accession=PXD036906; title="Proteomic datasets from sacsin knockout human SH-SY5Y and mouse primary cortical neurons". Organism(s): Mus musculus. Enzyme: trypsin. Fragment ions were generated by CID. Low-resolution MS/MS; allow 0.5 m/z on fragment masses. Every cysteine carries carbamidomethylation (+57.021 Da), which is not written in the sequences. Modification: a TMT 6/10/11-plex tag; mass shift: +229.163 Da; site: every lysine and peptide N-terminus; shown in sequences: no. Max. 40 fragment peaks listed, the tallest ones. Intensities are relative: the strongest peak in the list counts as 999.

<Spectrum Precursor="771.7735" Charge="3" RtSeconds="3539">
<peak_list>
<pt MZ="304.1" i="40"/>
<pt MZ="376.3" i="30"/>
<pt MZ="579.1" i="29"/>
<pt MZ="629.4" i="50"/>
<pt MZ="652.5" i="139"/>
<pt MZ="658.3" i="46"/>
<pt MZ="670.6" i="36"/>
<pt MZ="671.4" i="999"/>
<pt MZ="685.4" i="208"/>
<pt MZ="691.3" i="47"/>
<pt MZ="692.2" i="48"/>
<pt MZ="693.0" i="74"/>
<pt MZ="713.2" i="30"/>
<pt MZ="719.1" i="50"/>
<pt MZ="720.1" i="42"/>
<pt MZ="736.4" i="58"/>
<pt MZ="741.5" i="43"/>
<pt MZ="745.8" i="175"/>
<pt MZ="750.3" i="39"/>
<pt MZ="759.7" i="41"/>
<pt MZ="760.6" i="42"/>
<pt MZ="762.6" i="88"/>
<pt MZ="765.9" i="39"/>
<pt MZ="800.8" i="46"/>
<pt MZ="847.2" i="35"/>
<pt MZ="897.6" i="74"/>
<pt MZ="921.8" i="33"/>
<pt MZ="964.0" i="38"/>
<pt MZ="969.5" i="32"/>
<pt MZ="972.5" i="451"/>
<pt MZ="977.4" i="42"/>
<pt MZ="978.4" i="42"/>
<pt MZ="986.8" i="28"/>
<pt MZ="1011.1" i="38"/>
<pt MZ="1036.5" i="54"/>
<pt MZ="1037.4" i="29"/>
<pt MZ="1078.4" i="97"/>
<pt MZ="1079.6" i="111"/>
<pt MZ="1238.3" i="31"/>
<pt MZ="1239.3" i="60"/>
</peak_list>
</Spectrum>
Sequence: LQIEGSDPSFNYKK
Reliability: highly likely
Molecular formula: C97[13C]12H172N21[15N]3O30
Monoisotopic mass: 2312.2985 Da
Backbone bonds with an ion: 3 of 13
Protein match: Ankyrin repeat domain 50 (Ankrd50, F7BE84)
Residues: 1373-1386
Organism: Mus musculus
Measured neutral mass: 2312.299 Da
Residues whose order the peaks leave open: L1-D7, P8-F10, N11-K13
Labelled peaks:
671.4  y7 2+
972.5  b7
685.4  a4
652.5  b10 2+
765.9  prec-H2O 3+
969.5  b13 2+
376.3  y1